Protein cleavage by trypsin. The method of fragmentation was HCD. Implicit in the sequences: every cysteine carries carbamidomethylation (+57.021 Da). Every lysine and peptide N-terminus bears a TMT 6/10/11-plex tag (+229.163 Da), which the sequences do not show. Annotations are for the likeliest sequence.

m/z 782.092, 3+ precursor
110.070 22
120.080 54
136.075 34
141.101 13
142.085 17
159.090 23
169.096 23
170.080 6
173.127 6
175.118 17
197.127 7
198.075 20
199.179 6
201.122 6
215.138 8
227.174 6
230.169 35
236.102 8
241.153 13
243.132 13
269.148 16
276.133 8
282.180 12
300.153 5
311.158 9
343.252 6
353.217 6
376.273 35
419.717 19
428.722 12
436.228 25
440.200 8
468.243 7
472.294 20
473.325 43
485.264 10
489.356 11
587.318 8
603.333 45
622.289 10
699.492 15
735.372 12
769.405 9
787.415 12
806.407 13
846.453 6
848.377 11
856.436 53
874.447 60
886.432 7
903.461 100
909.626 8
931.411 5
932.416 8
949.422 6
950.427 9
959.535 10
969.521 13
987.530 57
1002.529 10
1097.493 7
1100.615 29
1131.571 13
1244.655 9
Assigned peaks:
| m/z | ion |
|---|---|
| 175.118 | y1 |
| 436.228 | y3 |
| 276.133 | y4^2 |
| 622.289 | y5 |
| 735.372 | y6 |
| 806.407 | y7 |
| 903.461 | y8 |
| 1002.529 | y9 |
| 1131.571 | y10 |
| 1244.655 | y11 |
| 343.252 | b1 |
| 472.294 | b2 |
| 603.333 | b3 |
| 787.415 | b5 |
| 874.447 | b6 |
| 987.530 | b7 |
| 1100.615 | b8 |
| 886.432 | y8-NH3 |
| 769.405 | b5-H2O |
| 856.436 | b6-H2O |
| 969.521 | b7-H2O |
| 846.453 | a6 |
| 959.535 | a7 |
| 141.101 | internal PA-CO |
| 169.096 | internal PA |
| 173.127 | internal SL-CO |
| 197.127 | internal VP |
| 199.179 | internal LL-CO |
| 201.122 | internal SL |
| 215.138 | internal LE-CO |
| 227.174 | internal LL |
| 243.132 | internal LE |
| 282.180 | internal PAL |
| 300.153 | internal LAD |
| 353.217 | internal PALA |
| 468.243 | internal PALAD |
| 120.080 | immonium F |
| 230.169 | tag ion |
Potential peptides:
  LEMPSSLLLEVPALADFNR - 0.99
Mods: only the fixed ones
Molecular formula: C103[13C]4H175N24[15N]O31S
Intensity explained: 66%
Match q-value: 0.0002
Precursor neutral mass: 2343.254 Da
Residues whose order the peaks leave open: P4-S5, F17-N18